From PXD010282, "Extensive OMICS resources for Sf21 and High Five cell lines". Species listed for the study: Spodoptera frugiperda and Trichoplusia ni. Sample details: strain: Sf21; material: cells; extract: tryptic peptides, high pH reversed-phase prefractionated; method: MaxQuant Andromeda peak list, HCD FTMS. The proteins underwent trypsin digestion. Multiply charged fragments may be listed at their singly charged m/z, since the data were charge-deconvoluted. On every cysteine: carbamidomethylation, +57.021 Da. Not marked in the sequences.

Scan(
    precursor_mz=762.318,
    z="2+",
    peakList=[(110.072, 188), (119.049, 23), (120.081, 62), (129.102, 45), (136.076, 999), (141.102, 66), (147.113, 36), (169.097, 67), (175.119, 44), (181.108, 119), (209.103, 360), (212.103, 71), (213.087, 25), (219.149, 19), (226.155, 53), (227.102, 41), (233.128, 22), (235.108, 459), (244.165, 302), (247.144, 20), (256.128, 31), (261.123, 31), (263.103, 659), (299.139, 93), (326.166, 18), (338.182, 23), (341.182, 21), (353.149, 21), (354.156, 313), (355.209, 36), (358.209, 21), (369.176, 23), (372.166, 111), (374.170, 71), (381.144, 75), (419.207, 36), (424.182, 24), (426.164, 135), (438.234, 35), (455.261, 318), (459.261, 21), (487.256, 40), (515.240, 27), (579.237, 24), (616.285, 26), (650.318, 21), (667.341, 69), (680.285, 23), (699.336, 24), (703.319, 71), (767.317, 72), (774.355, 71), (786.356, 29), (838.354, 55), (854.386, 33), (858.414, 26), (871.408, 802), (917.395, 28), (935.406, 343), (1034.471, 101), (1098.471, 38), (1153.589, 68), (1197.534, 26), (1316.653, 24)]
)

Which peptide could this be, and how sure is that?
DFYYPASTCPM(ox)R - fairly confident, 95%

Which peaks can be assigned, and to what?
120.081: imm F | 136.076: imm Y | 141.102: internal-PA-28 | 169.097: internal-PA | 175.119: y1 | 233.128: internal-YP-28 | 235.108: a2 | 256.128: internal-PAS | 261.123: internal-YP | 263.103: b2 | 355.209: y3-64 | 419.207: y3 | 426.164: b3 | 515.240: y4-64 | 579.237: y4 | 616.285: y5-64 | 680.285: y5 | 703.319: y6-64 | 767.317: y6 | 774.355: y7-64 | 838.354: y7 | 871.408: y8-64 | 917.395: y8-18 | 935.406: y8 | 1034.471: y9-64 | 1098.471: y9 | 1197.534: y10-64

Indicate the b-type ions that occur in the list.
b2 and b3.

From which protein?
Uncharacterized protein LOC118280749 (LOC118280749, A0A9R0DJJ7, Spodoptera frugiperda), residues 18 to 29 (shared; other genes: 2).